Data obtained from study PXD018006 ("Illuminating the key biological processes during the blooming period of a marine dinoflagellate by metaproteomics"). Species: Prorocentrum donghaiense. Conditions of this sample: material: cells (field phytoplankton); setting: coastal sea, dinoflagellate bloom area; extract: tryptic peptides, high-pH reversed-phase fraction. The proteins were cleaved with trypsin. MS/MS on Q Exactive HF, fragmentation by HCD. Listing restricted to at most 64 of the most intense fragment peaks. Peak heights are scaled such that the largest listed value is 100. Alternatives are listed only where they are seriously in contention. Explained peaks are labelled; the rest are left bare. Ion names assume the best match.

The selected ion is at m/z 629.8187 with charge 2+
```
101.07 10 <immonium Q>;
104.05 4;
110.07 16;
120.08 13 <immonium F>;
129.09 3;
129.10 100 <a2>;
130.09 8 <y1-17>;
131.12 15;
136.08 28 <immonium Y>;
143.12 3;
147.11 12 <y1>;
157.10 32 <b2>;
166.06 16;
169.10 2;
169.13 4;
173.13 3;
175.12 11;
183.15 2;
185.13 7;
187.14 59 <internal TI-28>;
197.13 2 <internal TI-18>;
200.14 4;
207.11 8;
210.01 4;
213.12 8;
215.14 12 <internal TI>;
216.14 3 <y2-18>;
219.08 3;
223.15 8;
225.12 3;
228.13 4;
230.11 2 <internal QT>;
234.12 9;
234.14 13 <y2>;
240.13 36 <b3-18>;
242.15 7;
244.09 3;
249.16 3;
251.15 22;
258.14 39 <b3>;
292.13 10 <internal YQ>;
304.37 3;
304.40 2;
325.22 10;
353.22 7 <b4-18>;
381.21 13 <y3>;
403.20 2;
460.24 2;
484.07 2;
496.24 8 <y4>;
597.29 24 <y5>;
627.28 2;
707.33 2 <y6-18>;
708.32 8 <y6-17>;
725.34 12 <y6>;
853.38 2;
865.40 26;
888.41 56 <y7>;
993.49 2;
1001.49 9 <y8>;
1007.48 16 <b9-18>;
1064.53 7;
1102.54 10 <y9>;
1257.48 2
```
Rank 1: GVTIYQTDFSK, high
Theoretical neutral mass: 1257.6241 Da; Precursor error: -1.0 ppm; Intensity explained: 70%; Bonds covered: 9 of 10; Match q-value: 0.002; Protein: Uncharacterized protein (PCOR1329_LOCUS18811, A0ABN9R9G7); Position in protein: 139-149; Observed mass: 1257.623 Da; Residues the ladder does not order: G1-V2